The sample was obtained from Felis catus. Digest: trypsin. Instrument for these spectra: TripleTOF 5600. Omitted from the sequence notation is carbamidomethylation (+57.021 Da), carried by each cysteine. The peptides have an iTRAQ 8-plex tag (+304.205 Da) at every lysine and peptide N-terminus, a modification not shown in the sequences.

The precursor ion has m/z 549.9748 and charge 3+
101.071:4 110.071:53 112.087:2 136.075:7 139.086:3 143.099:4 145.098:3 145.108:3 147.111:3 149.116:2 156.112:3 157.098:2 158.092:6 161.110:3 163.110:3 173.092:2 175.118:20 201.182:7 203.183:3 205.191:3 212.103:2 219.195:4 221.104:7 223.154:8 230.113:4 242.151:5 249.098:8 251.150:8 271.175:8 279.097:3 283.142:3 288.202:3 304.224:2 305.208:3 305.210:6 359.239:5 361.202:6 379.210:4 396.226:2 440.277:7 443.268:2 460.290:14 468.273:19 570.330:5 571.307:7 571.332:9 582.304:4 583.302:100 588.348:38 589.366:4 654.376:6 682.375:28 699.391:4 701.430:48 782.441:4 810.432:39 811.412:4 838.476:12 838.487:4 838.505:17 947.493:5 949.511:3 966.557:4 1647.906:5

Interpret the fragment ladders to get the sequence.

The precursor is at m/z 549.9748, its charge is 3+, and its neutral mass is 1646.903 Da.

y ladder, starting at 19.018 for water plus a proton, read from the C-terminus:
y1 175.118: +156.100 = R
y2 288.202: +113.084 = L/I
y3 359.239: +71.037 = A
y4 460.290: +101.051 = T
y5 588.348: +128.058 = Q
y6 701.430: +113.082 = L/I
y7 838.487: +137.057 = H
y8 966.557: +128.070 = Q
From the last y ion to the intact peptide (MH+): 681.35 = unidentified residues

b ladder, read from the N-terminal end, beginning with a proton (1.007):
b1 468.273: +467.266 = Y with the terminal +304.21
b2 583.302: +115.029 = D
b3 682.375: +99.073 = V
b4 810.432: +128.057 = Q
b5 947.493: +137.061 = H

Assigned peptide YDVQHLQTALR, theoretical mass 1646.905 Da. Telling L from I takes more than these masses.

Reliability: 0.99
Ions assigned:
* 101.071 = imm(Q)
* 110.071 = imm(H)
* 112.087 = imm(R-17)
* 136.075 = imm(Y)
* 145.098 = int. TA-28
* 158.092 = y1-17
* 173.092 = int. TA
* 175.118 = y1
* 212.103 = int. QT-18
* 223.154 = int. HL-28
* 230.113 = int. QT
* 242.151 = int. LQ
* 251.150 = int. HL
* 271.175 = y2-17
* 288.202 = y2
* 359.239 = y3
* 379.210 = int. QHL
* 440.277 = a1
* 443.268 = y4-17
* 460.290 = y4
* 468.273 = b1
* 570.330 = y5-18
* 582.304 = y10-17^2
* 583.302 = b2
* 588.348 = y5
* 654.376 = a3
* 682.375 = b3
* 701.430 = y6
* 810.432 = b4
* 838.487 = y7
* 947.493 = b5
* 949.511 = y8-17
* 966.557 = y8
* 1647.906 = p